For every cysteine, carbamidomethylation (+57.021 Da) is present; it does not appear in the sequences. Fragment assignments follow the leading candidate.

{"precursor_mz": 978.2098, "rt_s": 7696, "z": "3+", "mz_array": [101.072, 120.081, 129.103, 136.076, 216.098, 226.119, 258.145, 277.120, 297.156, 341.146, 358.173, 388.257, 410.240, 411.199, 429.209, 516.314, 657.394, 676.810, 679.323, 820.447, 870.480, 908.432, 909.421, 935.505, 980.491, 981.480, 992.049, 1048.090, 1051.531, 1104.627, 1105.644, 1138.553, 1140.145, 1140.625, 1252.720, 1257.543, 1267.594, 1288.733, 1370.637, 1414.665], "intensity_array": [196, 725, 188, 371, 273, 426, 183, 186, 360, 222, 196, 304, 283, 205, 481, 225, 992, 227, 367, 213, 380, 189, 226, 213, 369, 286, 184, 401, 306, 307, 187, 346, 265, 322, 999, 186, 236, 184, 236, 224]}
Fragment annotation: 388.257 -> y3 +IQK | 516.314 -> y4 +Q | 870.480 -> y15(2+) | 1048.090 -> y18(2+) +IIE | 1104.627 -> y19(2+) +I | 1140.145 -> y20(2+) +A | 1252.720 -> y22(2+) +PQ | 358.173 -> b4 | 429.209 -> b5 +A | 129.103 -> y1-18 | 258.145 -> y2-17 | 1140.625 -> y10-17 | 226.119 -> b3-18 | 341.146 -> b4-17 | 411.199 -> b5-18 | 820.447 -> b9-18 | 216.098 -> int TN | 297.156 -> int APQ | 410.240 -> int PQAI | 101.072 -> immonium Q
Assignment: AATNAPQAIIIEPSRELAEQTLVQIQK
Assignment confidence: very likely
Calculated monoisotopic mass: 2931.6029 Da | Precursor error: +1.6 ppm | Intensity explained: 51% | Backbone bonds with an ion: 8 of 26 | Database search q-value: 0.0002 | Measured neutral mass: 2931.608 Da

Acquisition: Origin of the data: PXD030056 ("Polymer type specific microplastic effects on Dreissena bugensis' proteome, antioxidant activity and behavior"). Source species: Dreissena rostriformis bugensis. Conditions of this sample: material: digestive gland. Digestion enzyme: trypsin. MS/MS acquired on Q Exactive HF-X.